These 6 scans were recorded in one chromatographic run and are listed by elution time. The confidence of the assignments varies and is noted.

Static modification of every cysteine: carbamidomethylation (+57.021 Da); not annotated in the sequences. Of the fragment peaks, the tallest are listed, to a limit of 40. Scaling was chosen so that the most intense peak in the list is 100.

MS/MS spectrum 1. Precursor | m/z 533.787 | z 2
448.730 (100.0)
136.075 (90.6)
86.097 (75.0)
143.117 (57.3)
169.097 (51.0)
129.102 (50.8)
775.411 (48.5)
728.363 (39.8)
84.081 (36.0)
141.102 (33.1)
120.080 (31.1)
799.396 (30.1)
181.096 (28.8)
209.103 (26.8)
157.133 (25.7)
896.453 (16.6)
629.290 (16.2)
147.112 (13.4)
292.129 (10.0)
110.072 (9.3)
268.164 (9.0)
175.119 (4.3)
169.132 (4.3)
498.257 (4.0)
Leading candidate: GLPAVMYSTK 90%
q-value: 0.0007
Protein: Lipoprotein (PP_5333, Q88C50)
Order taken from the database: G1-L2, Y7-T9
Peak assignments: 84.08 immonium K-NH3, 86.10 immonium L/I, 129.10 y1-H2O, 136.08 immonium Y, 141.10 int. PA-CO, 143.12 a2, 147.11 y1, 169.10 int. PA, 268.16 b3, 448.73 y8^2+, 498.26 y4, 629.29 y5, 728.36 y6, 799.40 y7, 896.45 y8

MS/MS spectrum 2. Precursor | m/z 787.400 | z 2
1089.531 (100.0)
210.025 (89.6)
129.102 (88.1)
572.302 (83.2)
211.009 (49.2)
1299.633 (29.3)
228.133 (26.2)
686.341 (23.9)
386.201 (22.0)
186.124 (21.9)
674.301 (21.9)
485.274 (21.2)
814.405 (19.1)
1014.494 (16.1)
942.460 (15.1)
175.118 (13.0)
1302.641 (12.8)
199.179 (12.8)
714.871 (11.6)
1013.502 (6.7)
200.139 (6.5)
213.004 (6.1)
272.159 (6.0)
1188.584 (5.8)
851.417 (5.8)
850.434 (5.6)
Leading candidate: SAINVFQQNPGAEAK 99%
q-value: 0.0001
Protein: Sarcosine oxidase subunit gamma (soxG, Q88R08)
Order taken from the database: S1-I3, P10-K15
Peak assignments: 129.10 y1-H2O, 200.14 y2-H2O, 228.13 int. IN, 272.16 b3, 386.20 b4, 485.27 b5, 572.30 y6, 686.34 y7, 814.41 y8, 942.46 y9, 1089.53 y10, 1188.58 y11, 1302.64 y12

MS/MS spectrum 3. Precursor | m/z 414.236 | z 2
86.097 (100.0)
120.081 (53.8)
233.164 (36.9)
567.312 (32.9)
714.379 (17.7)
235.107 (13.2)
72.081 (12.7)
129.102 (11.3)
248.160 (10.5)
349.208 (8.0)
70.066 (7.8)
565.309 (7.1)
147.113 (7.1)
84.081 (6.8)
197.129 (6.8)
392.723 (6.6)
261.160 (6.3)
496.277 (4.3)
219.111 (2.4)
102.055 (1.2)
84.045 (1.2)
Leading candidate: LFAFTTK 99%
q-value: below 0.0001
Protein: tRNA (cytidine(34)-2'-O)-methyltransferase (trmL, Q88CX8)
Order taken from the database: none
Peak assignments: 84.08 immonium K-NH3, 86.10 immonium L/I, 120.08 immonium F, 129.10 y1-H2O, 147.11 y1, 219.11 int. FA, 233.16 a2, 248.16 y2, 261.16 b2, 349.21 y3, 496.28 y4, 567.31 y5, 714.38 y6

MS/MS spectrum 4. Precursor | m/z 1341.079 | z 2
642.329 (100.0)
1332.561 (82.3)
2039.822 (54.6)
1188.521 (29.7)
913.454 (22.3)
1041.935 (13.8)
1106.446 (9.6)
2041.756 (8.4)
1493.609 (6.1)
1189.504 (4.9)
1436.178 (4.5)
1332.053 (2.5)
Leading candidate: NLLEEGCAWAYADCDRDGPQGQR 60%; alternatively something else 40%
Peak assignments: 642.33 y6, 913.45 y8, 1041.94 y18^2+, 1106.45 y19^2+, 1188.52 y10, 1332.05 parent-H2O^2+, 1332.56 parent-NH3^2+, 1493.61 b13, 2039.82 b17

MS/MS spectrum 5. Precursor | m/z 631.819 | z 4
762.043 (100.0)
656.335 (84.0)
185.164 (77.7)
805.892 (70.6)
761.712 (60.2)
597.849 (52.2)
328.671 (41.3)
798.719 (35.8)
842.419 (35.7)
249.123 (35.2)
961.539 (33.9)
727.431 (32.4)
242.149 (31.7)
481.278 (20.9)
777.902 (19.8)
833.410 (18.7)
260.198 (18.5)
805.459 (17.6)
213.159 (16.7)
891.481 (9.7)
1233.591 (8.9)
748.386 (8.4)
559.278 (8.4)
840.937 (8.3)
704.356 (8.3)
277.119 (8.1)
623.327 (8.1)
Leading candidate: LQDATEWGKWYGQPHGAPELLK 90%
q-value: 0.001
Protein: N-acetyl-gamma-glutamyl-phosphate reductase 1 (argC1, Q88QQ6)
Order taken from the database: L1-Q2, D3-W7, G8-K9, W10-Q13, P14-H15, G16-L20, L21-K22
Peak assignments: 242.15 b2, 260.20 y2, 481.28 y9^2+, 727.43 y7, 748.39 y13^2+, 761.71 y20^3+, 762.04 y20^3+ iso1, 840.94 y15^2+, 961.54 y9

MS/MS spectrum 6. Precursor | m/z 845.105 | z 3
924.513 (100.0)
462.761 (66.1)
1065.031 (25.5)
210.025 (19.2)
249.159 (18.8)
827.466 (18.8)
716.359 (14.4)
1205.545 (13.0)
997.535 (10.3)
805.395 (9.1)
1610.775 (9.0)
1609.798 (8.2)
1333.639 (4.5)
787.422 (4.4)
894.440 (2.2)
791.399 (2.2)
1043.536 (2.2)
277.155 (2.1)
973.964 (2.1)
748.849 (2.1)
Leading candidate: YLKPDYNPDKDFLPPDLAAAAAK 90%
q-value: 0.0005
Protein: Outer membrane efflux protein (PP_4923, Q88DA4)
Order taken from the database: Y1-L2, P4-N7, P8-F12, P15-K23
Peak assignments: 249.16 a2, 277.16 b2, 462.76 y10^2+, 716.36 int. PDKDFL, 748.85 b12^2+, 805.40 b13^2+, 827.47 y9, 894.44 b7, 924.51 y10, 1065.03 y20^2+, 1609.80 b13

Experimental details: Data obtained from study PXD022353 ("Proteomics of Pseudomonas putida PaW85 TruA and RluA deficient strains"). Sample organism: Pseudomonas putida KT2440. Recorded for this sample: strain: PaW85 (KT2440 isogenic); material: whole cells; genotype: wild type; medium: M9 glucose + casamino acids; time: mid-log phase. The protease used was trypsin. Mass spectrometer: LTQ Orbitrap XL.